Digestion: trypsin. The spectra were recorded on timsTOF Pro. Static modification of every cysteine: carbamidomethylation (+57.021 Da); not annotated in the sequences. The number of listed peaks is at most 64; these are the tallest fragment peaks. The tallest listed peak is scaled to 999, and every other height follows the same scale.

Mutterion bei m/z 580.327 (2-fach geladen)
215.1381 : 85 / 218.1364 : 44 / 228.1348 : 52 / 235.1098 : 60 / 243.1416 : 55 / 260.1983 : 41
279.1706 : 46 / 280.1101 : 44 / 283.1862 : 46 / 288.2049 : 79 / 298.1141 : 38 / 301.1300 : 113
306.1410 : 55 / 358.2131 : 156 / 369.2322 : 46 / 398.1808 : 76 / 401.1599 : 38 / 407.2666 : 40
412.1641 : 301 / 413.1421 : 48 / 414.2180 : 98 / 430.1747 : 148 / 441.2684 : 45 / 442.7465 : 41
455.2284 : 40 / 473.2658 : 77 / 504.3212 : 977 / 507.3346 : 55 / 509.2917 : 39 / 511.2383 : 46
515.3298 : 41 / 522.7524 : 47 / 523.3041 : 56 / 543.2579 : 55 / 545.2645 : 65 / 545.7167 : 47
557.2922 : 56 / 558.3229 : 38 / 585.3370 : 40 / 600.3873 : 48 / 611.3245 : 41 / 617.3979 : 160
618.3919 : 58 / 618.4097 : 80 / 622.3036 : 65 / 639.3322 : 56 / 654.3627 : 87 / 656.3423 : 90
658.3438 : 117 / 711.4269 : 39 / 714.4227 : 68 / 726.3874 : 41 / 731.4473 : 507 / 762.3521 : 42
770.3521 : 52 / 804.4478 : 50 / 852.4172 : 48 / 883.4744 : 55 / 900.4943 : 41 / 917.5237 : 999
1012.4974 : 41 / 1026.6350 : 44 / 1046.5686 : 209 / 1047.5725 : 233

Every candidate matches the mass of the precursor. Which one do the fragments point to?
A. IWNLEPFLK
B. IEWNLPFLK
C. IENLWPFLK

B.

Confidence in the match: near certain
Assignments:
- a(2), 215.14
- internal-NL, 228.13
- y(2), 260.20
- internal-WN, 301.13
- internal-LPF, 358.21
- y(3), 407.27
- internal-EWN-H2O, 412.16
- internal-WNL, 414.22
- internal-EWN, 430.17
- y(4), 504.32
- b(4), 543.26
- y(5), 617.40
- b(5), 656.34
- y(6)-NH3, 714.42
- y(6), 731.45
- y(7)-NH3, 900.49
- y(7), 917.52
- y(8), 1046.57
- y(8) 13C, 1047.57